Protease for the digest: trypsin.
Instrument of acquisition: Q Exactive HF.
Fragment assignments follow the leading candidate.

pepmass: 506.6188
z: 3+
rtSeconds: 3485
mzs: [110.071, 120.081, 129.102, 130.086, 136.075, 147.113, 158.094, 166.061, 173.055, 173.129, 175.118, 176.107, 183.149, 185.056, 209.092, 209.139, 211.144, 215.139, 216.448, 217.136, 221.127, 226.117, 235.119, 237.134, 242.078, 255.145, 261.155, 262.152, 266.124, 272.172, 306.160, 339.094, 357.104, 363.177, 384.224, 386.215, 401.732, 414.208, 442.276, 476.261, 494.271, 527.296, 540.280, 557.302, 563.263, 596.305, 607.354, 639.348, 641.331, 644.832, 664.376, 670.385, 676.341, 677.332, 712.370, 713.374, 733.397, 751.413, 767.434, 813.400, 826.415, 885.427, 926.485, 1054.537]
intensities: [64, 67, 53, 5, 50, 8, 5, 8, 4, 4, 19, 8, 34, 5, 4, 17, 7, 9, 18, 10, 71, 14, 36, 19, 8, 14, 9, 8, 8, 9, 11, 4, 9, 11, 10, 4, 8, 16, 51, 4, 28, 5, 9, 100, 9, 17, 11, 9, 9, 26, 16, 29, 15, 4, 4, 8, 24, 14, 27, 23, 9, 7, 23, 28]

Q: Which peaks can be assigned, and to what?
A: y5 (557.302), imm. H (110.071), y4 (442.276), y6 (670.385), b5 (494.271), y7 (767.434), b8-H2O (733.397), b2 (237.134), y1 (175.118), a2 (209.139), b7 (664.376), y2-NH3 (255.145), b8 (751.413), b6 (607.354), y7++ (384.224), y5-NH3 (540.280), y2 (272.172), y1-NH3 (158.094), b5-H2O (476.261)

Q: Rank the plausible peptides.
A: HVTVGLGSPIN[Deamidated]GIPR
Estimated confidence: confident

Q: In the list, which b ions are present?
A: b2, b5, b6, b7 and b8.

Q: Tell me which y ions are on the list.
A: y1, y2, y4, y5, y6 and y7.

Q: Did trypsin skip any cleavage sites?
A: Count: 0.